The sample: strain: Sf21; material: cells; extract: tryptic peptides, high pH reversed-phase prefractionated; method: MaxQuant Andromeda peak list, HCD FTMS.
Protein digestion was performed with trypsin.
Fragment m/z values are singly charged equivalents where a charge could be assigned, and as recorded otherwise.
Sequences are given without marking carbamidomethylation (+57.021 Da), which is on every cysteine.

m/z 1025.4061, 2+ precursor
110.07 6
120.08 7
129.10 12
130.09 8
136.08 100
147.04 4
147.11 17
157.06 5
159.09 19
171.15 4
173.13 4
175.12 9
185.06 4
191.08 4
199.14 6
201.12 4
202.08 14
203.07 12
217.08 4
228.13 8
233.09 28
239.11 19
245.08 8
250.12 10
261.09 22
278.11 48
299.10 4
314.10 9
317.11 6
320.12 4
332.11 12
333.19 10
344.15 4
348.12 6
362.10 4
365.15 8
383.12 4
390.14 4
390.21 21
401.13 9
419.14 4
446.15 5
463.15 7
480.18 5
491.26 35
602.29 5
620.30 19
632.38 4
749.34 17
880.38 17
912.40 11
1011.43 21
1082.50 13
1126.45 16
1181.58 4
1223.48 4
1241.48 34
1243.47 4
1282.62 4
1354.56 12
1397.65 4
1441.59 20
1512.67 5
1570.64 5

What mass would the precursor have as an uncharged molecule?
Result 2048.798 Da; calc: (m/z − 1.00728) × 2.

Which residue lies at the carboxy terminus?
K = lysine.

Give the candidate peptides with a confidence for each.
YNSDESIDDMMEETGWK
Confidence: 99%
Other possibilities: -

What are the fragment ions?
147.11 [y1]; 333.19 [y2]; 390.21 [y3]; 491.26 [y4]; 620.30 [y5]; 749.34 [y6]; 880.38 [y7]; 1011.43 [y8]; 1126.45 [y9]; 1241.48 [y10]; 1354.56 [y11]; 1441.59 [y12]; 1570.64 [y13]; 278.11 [b2]; 365.15 [b3]; 129.10 [y1-H2O]; 130.09 [y1-NH3]; 602.29 [y5-H2O]; 1223.48 [y10-H2O]; 261.09 [b2-NH3]; 348.12 [b3-NH3]; 463.15 [b4-NH3]; 250.12 [a2]; 173.13 [int SI-CO]; 185.06 [int SD-H2O]; 201.12 [int SI]; 202.08 [int NS]; 203.07 [int SD]; 217.08 [int ES]; 245.08 [int DE]; 299.10 [int NSD-H2O]; 314.10 [int SDE-H2O]; 317.11 [int NSD]; 332.11 [int SDE]; 419.14 [int SDES]; 446.15 [int NSDE]; 136.08 [imm. Y]; 159.09 [imm. W]

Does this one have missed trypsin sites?
No.

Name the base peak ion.
At m/z 136.08: imm. Y, corresponding to the immonium ion of tyrosine.